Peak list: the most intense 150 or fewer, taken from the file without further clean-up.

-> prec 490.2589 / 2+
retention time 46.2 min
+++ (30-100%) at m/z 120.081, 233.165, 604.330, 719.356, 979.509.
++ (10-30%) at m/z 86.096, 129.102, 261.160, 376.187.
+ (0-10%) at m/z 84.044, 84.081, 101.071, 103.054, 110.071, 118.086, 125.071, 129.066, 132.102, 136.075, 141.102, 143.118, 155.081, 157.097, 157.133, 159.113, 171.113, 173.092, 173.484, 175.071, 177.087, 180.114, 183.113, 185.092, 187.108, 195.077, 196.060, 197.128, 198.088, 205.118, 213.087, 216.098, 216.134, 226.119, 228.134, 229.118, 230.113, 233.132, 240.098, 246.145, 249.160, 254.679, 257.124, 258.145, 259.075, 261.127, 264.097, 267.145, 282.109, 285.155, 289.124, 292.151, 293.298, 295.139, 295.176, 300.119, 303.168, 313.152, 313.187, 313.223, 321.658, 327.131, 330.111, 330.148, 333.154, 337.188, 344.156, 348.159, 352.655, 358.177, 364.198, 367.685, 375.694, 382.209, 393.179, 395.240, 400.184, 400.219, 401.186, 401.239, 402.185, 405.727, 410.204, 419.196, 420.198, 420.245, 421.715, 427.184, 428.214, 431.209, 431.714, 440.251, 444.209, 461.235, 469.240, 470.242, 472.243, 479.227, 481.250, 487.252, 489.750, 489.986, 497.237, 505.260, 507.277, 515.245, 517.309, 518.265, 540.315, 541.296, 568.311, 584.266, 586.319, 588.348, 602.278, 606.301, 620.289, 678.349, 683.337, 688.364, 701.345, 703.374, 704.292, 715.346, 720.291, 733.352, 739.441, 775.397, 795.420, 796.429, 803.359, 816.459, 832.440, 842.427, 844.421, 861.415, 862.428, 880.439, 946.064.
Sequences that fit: {"FLDPSKSSV": "99%"}
Modified residues: none | Molecular formula: C44H70N10O15 | Share of listed intensity explained: 80% | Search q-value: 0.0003 | From protein: Lysosomal phospholipase A and acyltransferase (PLA2G15, Q8NCC3) | Position in protein: 126-134 | Taxon: Homo sapiens | Precursor neutral mass: 978.503 Da | Residues whose order the peaks leave open: none
What each peak is:
84.081 → immonium K-NH3
86.096 → immonium L/I
118.086 → y1
120.081 → immonium F
157.097 → internal PS-CO
175.071 → internal SS
185.092 → internal PS
187.108 → y2-H2O
205.118 → y2
213.087 → internal DP
216.134 → internal SK
229.118 → internal LD
233.165 → a2
261.160 → b2
282.109 → internal DPS-H2O
285.155 → internal SKS-H2O
292.151 → y3
295.176 → internal PSK-H2O
300.119 → internal DPS
303.168 → internal SKS
313.187 → internal PSK
358.177 → b3-H2O
376.187 → b3
400.219 → internal PSKS
420.245 → y4
428.214 → internal DPSK
431.714 → b8++
481.250 → p-H2O++
487.252 → internal PSKSS
507.277 → y5
586.319 → y6-H2O
604.330 → y6
688.364 → b6
701.345 → y7-H2O
719.356 → y7
775.397 → b7
832.440 → y8
844.421 → b8-H2O
862.428 → b8
979.509 → p
Probably mixed in: M[+15.9949]LSAVSQQV/2 at m/z 489.75, with y2 246.145, b2 261.127, b3 348.159, b4 419.196, y4 461.235, b5 518.265, b7 733.352, b8 861.415

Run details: Source organism: Homo sapiens. Sample conditions: run type: fraction series; strain: SK-N-MC expressing HLA-A*02:01; material: cells; health: Ewing sarcoma; treatment: untreated; extract: HLA class I peptides (bb7.2 immunoprecipitation); fraction: 5. The spectra come from peptides that were not subjected to protease digestion. MS used: Orbitrap Fusion.